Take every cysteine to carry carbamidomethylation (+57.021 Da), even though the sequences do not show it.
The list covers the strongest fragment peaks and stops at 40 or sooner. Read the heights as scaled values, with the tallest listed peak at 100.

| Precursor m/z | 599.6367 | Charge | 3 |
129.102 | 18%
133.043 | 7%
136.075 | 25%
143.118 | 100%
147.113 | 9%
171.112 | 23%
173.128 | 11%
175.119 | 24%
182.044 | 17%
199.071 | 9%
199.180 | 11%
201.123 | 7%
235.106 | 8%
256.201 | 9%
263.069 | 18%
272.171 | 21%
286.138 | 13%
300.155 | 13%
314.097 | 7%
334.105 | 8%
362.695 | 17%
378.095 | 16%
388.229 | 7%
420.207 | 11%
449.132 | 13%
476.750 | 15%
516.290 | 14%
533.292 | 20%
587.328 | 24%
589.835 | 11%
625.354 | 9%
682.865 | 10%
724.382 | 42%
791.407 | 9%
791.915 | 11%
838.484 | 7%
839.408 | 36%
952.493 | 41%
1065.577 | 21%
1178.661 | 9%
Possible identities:
* GLDM[Oxidation]DALIIDHAQVNR, 99%
Matched intensity: 73%
Peak identities: a2 at 143.118, b2 at 171.112, y1 at 175.119, internal DM[Oxidation] at 263.069, b3 at 286.138, internal DAL at 300.155, internal M[Oxidation]DA at 334.105, y6++ at 362.695, internal DM[Oxidation]D at 378.095, y3 at 388.229, y7++ at 420.207, internal DM[Oxidation]DA at 449.132, y8++ at 476.750, y4 at 516.290, y9++ at 533.292, y5 at 587.328, y10++ at 589.835, y11++ at 625.354, y12++ at 682.865, y6 at 724.382, y7 at 839.408, y8 at 952.493, y9 at 1065.577, y10 at 1178.661

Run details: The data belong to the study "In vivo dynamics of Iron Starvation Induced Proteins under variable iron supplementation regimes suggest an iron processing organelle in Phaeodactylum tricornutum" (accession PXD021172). The sample is from Phaeodactylum tricornutum. Recorded for this sample: material: cells. Protein cleavage by trypsin. Acquisition was done on Q Exactive Plus.